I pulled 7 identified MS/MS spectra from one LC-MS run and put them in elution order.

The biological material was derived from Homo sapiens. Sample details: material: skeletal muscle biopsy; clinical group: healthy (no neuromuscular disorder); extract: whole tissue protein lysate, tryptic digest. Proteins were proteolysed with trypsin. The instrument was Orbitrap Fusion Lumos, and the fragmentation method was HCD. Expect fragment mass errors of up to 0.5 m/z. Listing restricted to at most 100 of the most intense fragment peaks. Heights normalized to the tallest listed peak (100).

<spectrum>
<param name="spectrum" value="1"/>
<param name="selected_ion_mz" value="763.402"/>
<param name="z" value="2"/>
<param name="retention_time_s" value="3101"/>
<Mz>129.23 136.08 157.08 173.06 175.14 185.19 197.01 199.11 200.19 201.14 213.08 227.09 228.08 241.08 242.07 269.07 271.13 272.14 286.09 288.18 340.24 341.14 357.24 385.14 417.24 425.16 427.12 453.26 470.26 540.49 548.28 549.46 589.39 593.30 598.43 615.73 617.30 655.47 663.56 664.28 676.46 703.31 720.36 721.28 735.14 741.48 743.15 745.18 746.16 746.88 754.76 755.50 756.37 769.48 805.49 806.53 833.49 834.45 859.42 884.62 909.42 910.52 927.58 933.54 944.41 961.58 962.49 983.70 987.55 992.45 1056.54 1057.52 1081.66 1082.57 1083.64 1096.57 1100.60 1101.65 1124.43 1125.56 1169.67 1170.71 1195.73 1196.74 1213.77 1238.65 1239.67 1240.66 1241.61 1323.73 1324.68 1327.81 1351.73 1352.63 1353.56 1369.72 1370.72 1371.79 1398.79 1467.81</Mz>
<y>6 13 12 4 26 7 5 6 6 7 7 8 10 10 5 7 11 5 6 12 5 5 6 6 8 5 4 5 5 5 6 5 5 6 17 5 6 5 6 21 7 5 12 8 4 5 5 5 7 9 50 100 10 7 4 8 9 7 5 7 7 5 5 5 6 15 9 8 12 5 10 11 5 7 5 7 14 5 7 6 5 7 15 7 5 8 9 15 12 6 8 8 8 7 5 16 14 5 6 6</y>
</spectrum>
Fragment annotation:
* 175.14 = y(1) +R
* 288.18 = y(2) +I
* 806.53 = y(6)
* 909.42 = y(7) +C
* 1056.54 = y(8) +F
* 1169.67 = y(9) +I
* 1240.66 = y(10) +A
* 1369.72 = y(11) +E
* 286.09 = b(2) +RE
* 357.24 = b(3) +A
* 470.26 = b(4) +I
* 617.30 = b(5) +F
* 720.36 = b(6) +C
* 833.49 = b(7) +I
* 961.58 = b(8) +Q
* 1238.65 = b(10) +YN
* 1351.73 = b(11) +I
* 157.08 = y(1)-H2O
* 271.13 = y(2)-NH3
* 385.14 = y(3)-NH3
* 548.28 = y(4)-NH3
* 269.07 = b(2)-NH3
* 340.24 = b(3)-NH3
* 453.26 = b(4)-NH3
* 703.31 = b(6)-NH3
* 944.41 = b(8)-NH3
* 589.39 = a(5)
* 805.49 = a(7)
* 933.54 = a(8)
* 1096.57 = a(9)
* 1323.73 = a(11)
* 754.76 = p-H2O 2+
* 136.08 = Y immonium
* 910.52 = y(7) M+1
* 962.49 = b(8) M+1
* 1241.61 = y(10) M+1
* 1370.72 = y(11) M+1
Top hit: REAIFCIQYNIR
Match confidence: highly likely
Other candidates: n/a

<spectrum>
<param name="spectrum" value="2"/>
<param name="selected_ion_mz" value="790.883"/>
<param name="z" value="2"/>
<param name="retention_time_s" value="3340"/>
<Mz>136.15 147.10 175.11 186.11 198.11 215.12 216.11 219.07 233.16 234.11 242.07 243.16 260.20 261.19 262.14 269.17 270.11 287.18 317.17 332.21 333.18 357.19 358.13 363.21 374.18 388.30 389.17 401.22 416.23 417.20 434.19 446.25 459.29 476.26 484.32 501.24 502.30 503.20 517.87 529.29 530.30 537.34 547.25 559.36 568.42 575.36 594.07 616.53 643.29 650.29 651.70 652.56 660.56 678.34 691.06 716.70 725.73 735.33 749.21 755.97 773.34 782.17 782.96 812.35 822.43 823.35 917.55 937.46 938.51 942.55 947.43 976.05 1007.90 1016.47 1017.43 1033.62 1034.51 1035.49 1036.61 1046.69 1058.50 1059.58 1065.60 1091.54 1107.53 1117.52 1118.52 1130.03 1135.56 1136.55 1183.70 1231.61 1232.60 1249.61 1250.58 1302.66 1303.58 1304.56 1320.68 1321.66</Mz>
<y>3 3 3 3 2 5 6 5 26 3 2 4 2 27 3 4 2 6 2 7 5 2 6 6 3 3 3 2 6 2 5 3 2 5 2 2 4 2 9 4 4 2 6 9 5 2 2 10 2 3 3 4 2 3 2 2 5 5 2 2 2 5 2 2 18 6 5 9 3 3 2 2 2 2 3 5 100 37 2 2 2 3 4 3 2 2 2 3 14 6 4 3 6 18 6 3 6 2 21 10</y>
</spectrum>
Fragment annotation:
* 175.11 = y(1) +R
* 363.21 = y(3) +GM
* 476.26 = y(4) +L
* 575.36 = y(5) +V
* 678.34 = y(6) +C
* 735.33 = y(7) +G
* 822.43 = y(8) +S
* 937.46 = y(9) +D
* 1034.51 = y(10) +P
* 517.87 = y(10) 2+
* 1135.56 = y(11) +T
* 1249.61 = y(12) +N
* 1320.68 = y(13) +A
* 261.19 = b(2) +IF
* 332.21 = b(3) +A
* 446.25 = b(4) +N
* 547.25 = b(5) +T
* 459.29 = y(4)-NH3
* 1016.47 = y(10)-H2O
* 559.36 = y(11)-H2O 2+
* 1231.61 = y(12)-H2O
* 1232.60 = y(12)-NH3
* 1302.66 = y(13)-H2O
* 1303.58 = y(13)-NH3
* 243.16 = b(2)-H2O
* 529.29 = b(5)-H2O
* 233.16 = a(2)
* 616.53 = y(12)-H2O 2+ or a(6)
* 823.35 = y(8) M+1
* 938.51 = y(9) M+1
* 1035.49 = y(10) M+1
* 1136.55 = y(11) M+1
* 1250.58 = y(12) M+1
* 1304.56 = y(13)-NH3 M+1
* 1321.66 = y(13) M+1
Top hit: IFANTPDSGCVLGMR
Match confidence: highly likely
Other candidates: n/a

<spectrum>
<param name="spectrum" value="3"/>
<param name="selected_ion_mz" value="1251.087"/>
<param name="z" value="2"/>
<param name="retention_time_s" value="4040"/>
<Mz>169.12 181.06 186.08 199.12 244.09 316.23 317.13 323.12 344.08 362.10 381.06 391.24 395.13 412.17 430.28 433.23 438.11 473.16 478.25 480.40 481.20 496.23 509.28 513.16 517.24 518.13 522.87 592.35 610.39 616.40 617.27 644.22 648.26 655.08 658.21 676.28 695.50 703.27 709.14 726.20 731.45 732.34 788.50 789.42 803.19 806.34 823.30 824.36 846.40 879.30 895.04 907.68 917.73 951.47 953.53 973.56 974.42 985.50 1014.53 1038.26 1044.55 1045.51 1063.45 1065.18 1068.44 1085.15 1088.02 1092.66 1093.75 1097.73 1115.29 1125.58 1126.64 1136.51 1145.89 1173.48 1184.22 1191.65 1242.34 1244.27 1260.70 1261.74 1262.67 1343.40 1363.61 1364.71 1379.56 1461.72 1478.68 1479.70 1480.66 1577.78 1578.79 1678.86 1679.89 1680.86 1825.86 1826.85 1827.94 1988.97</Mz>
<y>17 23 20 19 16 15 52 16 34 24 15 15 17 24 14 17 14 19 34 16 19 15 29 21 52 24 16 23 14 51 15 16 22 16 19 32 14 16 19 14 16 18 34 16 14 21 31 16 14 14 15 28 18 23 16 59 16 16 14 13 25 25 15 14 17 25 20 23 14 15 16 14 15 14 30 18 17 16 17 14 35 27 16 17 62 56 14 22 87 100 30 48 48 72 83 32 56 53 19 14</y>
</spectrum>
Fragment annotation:
* 317.13 = y(3) +GIK
* 430.28 = y(4) +I
* 517.24 = y(5) +S
* 616.40 = y(6) +V
* 731.45 = y(7) +D
* 788.50 = y(8) +G
* 973.56 = y(10) +GQ
* 1044.55 = y(11) +A
* 1173.48 = y(12) +E
* 1260.70 = y(13) +S
* 1363.61 = y(14) +C
* 1478.68 = y(15) +D
* 1577.78 = y(16) +V
* 1678.86 = y(17) +T
* 1825.86 = y(18) +F
* 1988.97 = y(19) +Y
* 1045.51 = y(20) 2+ +T
* 186.08 = b(2) +AN
* 412.17 = b(4) +EP
* 513.16 = b(5) +T
* 676.28 = b(6) +Y
* 823.30 = b(7) +F
* 169.12 = b(2)-NH3
* 395.13 = b(4)-NH3
* 496.23 = b(5)-NH3
* 658.21 = b(6)-H2O
* 806.34 = b(7)-NH3
* 648.26 = a(6)
* 1242.34 = p-H2O 2+
* 518.13 = y(5) M+1
* 617.27 = y(6) M+1
* 824.36 = b(7) M+1
* 974.42 = y(10) M+1
* 1261.74 = y(13) M+1
* 1364.71 = y(14) M+1
* 1479.70 = y(15) M+1
* 1578.79 = y(16) M+1
* 1679.89 = y(17) M+1
* 1826.85 = y(18) M+1
Top hit: ANEPTYFTVDCSEAGQGDVSIGIK
Match confidence: highly likely
Other candidates: n/a

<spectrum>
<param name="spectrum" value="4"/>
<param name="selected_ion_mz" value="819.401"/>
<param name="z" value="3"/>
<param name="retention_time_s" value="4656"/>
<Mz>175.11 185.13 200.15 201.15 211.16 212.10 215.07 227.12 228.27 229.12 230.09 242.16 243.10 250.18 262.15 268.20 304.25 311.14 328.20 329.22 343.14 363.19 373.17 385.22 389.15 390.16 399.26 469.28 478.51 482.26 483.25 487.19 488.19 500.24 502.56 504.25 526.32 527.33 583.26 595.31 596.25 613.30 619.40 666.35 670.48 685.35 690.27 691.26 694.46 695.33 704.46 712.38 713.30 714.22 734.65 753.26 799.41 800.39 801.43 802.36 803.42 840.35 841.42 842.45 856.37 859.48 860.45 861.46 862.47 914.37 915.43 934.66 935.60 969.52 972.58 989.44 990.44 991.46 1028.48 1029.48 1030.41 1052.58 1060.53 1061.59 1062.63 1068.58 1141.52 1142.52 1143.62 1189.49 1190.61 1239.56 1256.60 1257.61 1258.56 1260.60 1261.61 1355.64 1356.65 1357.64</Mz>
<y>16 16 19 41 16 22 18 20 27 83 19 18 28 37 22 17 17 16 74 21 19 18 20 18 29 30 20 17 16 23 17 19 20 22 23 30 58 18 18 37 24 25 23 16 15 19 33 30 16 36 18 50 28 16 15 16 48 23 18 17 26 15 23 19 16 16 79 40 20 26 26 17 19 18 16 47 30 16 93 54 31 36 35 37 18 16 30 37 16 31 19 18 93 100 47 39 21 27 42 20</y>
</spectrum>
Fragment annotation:
* 250.18 = y(2) +CK
* 363.19 = y(3) +I
* 526.32 = y(4) +Y
* 712.38 = y(6) +GE
* 799.41 = y(7) +S
* 914.37 = y(8) +D
* 1028.48 = y(9) +N
* 1141.52 = y(10) +I
* 1256.60 = y(11) +D
* 1355.64 = y(12) +V
* 229.12 = b(2) +NN
* 328.20 = b(3) +V
* 399.26 = b(4) +A
* 500.24 = b(5) +T
* 613.30 = b(6) +L
* 859.48 = b(8) +VF
* 1239.56 = y(11)-NH3
* 211.16 = b(2)-H2O
* 212.10 = b(2)-NH3
* 311.14 = b(3)-NH3
* 482.26 = b(5)-H2O
* 201.15 = a(2)
* 694.46 = b(7)-H2O or y(6)-H2O
* 527.33 = y(4) M+1
* 713.30 = y(6) M+1
* 800.39 = y(7) M+1
* 1029.48 = y(9) M+1
Top hit: NNVATLVFNQVDINDSGEYICK
Match confidence: highly likely
Other candidates: n/a

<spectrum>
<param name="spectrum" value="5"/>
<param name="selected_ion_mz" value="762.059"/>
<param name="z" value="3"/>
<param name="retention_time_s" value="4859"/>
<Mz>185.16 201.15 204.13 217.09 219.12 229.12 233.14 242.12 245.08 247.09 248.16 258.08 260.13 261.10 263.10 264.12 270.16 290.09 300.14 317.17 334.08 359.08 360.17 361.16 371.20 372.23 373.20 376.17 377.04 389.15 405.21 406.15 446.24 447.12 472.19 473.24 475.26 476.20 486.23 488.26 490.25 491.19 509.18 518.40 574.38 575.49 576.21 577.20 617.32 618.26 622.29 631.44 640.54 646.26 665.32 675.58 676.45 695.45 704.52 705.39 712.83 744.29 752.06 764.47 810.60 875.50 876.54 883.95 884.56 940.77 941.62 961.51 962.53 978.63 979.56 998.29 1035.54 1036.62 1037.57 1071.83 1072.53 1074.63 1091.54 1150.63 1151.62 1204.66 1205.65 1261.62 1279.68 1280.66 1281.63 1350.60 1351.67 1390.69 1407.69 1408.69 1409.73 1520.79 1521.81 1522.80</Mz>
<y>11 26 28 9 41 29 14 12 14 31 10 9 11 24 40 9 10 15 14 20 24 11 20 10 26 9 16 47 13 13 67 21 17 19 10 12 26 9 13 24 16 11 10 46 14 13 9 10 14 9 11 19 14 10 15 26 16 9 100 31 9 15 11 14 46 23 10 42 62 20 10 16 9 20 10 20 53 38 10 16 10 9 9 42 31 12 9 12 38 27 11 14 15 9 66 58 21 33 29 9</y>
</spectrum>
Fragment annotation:
* 204.13 = y(2) +GK
* 317.17 = y(3) +L
* 446.24 = y(4) +E
* 574.38 = y(5) +K
* 875.50 = y(8) +IST
* 978.63 = y(9) +C
* 1035.54 = y(10) +G
* 1150.63 = y(11) +D
* 1279.68 = y(12) +E
* 640.54 = y(12) 2+
* 1350.60 = y(13) +A
* 1407.69 = y(14) +G
* 704.52 = y(14) 2+
* 1520.79 = y(15) +L
* 810.60 = y(16) 2+ +V
* 883.95 = y(17) 2+ +F
* 940.77 = y(18) 2+ +I
* 998.29 = y(19) 2+ +D
* 1071.83 = y(20) 2+ +F
* 290.09 = b(3) +AAF
* 405.21 = b(4) +D
* 665.32 = b(6) +IF
* 764.47 = b(7) +V
* 961.51 = y(9)-NH3
* 1390.69 = y(14)-NH3
* 490.25 = a(5) or y(9) 2+
* 518.40 = b(5) or y(10) 2+
* 406.15 = b(4) M+1
* 876.54 = y(8) M+1
* 962.53 = y(9)-NH3 M+1
* 979.56 = y(9) M+1
* 1036.62 = y(10) M+1
* 1151.62 = y(11) M+1
* 1280.66 = y(12) M+1
* 1408.69 = y(14) M+1
* 1521.81 = y(15) M+1
Top hit: AAFDIFVLGAEDGCISTKELGK
Match confidence: highly likely
Other candidates: n/a

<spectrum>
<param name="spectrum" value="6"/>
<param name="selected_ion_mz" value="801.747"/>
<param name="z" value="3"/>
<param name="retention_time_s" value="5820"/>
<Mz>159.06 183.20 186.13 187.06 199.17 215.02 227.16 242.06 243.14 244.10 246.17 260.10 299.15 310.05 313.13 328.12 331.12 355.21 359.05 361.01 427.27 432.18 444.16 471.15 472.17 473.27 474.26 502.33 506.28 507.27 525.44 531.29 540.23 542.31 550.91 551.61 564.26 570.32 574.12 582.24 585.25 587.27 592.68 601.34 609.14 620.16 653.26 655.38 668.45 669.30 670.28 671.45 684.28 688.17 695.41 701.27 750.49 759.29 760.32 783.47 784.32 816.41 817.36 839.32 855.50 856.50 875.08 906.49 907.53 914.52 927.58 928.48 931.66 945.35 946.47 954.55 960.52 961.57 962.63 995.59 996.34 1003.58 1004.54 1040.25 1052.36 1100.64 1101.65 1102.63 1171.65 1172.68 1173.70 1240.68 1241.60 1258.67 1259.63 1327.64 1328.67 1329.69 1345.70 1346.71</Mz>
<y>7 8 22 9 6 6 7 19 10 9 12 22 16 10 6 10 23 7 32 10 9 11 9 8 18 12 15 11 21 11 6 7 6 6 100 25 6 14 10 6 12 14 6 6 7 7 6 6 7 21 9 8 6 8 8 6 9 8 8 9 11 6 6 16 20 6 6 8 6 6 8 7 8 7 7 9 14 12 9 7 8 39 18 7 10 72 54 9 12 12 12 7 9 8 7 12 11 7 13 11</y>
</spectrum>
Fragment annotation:
* 246.17 = y(2) +VK
* 432.18 = y(3) +W
* 531.29 = y(4) +V
* 759.29 = y(6) +EV
* 906.49 = y(7) +F
* 1003.58 = y(8) +P
* 502.33 = y(8) 2+
* 1100.64 = y(9) +P
* 550.91 = y(9) 2+
* 601.34 = y(10) 2+ +T
* 1258.67 = y(11) +G
* 1345.70 = y(12) +S
* 260.10 = b(3) +GSD
* 359.05 = b(4) +V
* 472.17 = b(5) +I
* 585.25 = b(6) +L
* 816.41 = b(8) +QC
* 945.35 = b(9) +E
* 1240.68 = y(11)-H2O
* 1241.60 = y(11)-NH3
* 242.06 = b(3)-H2O
* 695.41 = b(7)-H2O
* 564.26 = b(11)-H2O 2+
* 331.12 = a(4)
* 159.06 = W immonium
* 1004.54 = y(8) M+1
* 1101.65 = y(9) M+1
* 1259.63 = y(11) M+1
* 1346.71 = y(12) M+1
Top hit: GSDVILQCEISGTPPFEVVWVK
Match confidence: highly likely
Other candidates: n/a

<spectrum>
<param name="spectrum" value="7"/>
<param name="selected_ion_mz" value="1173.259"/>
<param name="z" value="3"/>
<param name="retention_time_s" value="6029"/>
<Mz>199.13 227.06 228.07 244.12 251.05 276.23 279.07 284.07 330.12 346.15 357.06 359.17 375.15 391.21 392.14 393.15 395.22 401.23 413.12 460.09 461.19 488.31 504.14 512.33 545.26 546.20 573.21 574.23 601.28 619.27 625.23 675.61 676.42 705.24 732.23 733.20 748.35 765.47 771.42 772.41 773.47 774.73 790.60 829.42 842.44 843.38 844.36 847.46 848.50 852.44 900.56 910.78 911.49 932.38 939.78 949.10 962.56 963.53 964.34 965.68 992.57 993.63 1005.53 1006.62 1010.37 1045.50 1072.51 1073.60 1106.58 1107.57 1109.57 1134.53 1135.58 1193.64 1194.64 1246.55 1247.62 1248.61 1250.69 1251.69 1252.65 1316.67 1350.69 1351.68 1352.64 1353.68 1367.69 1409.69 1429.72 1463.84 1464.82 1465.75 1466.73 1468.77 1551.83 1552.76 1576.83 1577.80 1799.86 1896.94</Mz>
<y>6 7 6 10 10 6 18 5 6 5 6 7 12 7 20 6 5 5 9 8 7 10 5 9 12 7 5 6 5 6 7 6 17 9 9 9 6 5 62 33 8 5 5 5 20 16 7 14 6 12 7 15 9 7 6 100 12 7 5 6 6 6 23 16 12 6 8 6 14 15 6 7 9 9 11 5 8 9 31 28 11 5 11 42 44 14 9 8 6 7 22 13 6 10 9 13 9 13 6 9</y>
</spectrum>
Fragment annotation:
* 359.17 = y(3) +VLK
* 488.31 = y(4) +E
* 545.26 = y(5) +G
* 771.42 = y(7) +PE
* 842.44 = y(8) +A
* 1005.53 = y(9) +Y
* 1106.58 = y(10) +T
* 1193.64 = y(11) +S
* 1250.69 = y(12) +G
* 1351.68 = y(13) +T
* 1464.82 = y(14) +I
* 1551.83 = y(15) +S
* 279.07 = b(2) +MF
* 392.14 = b(3) +I
* 748.35 = b(6) +IDK
* 847.46 = b(7) +V
* 962.56 = b(8) +D
* 1247.62 = b(11) +GDI
* 1350.69 = b(12) +C
* 1463.84 = b(13) +L
* 1576.83 = b(14) +L
* 910.78 = b(16) 2+ +NE
* 829.42 = b(7)-H2O
* 251.05 = a(2)
* 375.15 = b(6) 2+ or b(3)-NH3
* 1248.61 = b(23)-NH3 2+ or b(23)-H2O 2+
* 393.15 = b(3) M+1
* 772.41 = y(7) M+1
* 848.50 = b(7) M+1
* 963.53 = b(8) M+1
* 1006.62 = y(9) M+1
* 1251.69 = y(12) M+1
* 1352.64 = y(13) M+1
* 1465.75 = y(14) M+1
Top hit: MFIIDKVDGDICLLNEFSITGSTYAPEGEVLK
Match confidence: highly likely
Other candidates: n/a